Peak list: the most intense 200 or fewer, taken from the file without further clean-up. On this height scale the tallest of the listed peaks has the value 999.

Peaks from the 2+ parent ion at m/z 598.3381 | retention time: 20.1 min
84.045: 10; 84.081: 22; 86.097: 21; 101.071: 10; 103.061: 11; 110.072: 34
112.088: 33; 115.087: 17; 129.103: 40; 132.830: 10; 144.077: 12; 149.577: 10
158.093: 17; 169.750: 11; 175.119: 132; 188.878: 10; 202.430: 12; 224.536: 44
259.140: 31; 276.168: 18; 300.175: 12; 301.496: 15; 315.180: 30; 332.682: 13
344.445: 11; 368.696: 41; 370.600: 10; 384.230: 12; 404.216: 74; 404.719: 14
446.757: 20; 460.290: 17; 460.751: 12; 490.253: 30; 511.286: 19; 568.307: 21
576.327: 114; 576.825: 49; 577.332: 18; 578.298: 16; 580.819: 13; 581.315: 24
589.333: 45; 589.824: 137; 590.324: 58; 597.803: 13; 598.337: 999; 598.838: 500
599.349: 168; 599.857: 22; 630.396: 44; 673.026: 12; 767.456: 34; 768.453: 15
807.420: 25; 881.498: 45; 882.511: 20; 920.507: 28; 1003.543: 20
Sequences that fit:
* TGRNHGLAITR (prob. 0.99)
Modified residues: none | Molecular formula: C49H86N20O15 | Matched intensity: 75% | From protein: Methionyl-tRNA formyltransferase (OGH68_30800, A0ABY6IEU9) | Protein positions: 279-289 | Species: Streptomyces peucetius | Neutral mass: 1194.662 Da | Order not shown by the fragments: T1-R3, G6-L7
Matched peaks: 86.097: imm L/I; 110.072: imm H; 112.088: imm R-17; 158.093: y1-17; 175.119: y1; 259.140: y2-17; 276.168: y2; 315.180: b3; 368.696: b7(2+); 384.230: y7(2+); 404.216: b8(2+); 404.719: b8(2+) isotope; 460.290: y4; 460.751: b9(2+); 511.286: b10(2+); 589.333: prec-18(2+); 589.824: prec-17(2+); 590.324: prec-17(2+) isotope; 598.337: prec(2+); 598.838: prec(2+) isotope; 630.396: y6; 767.456: y7; 768.453: y7 isotope; 807.420: b8; 881.498: y8; 920.507: b9; 1003.543: b10-18

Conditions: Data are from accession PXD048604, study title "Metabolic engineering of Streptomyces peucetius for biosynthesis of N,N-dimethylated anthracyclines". The analysed material came from Streptomyces peucetius subsp. caesius. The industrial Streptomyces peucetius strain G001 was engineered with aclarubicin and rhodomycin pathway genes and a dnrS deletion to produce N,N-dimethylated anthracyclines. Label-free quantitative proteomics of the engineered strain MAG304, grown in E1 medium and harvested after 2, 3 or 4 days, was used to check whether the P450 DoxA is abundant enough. The protease here was trypsin. How were the spectra acquired? On Q Exactive HF, using HCD.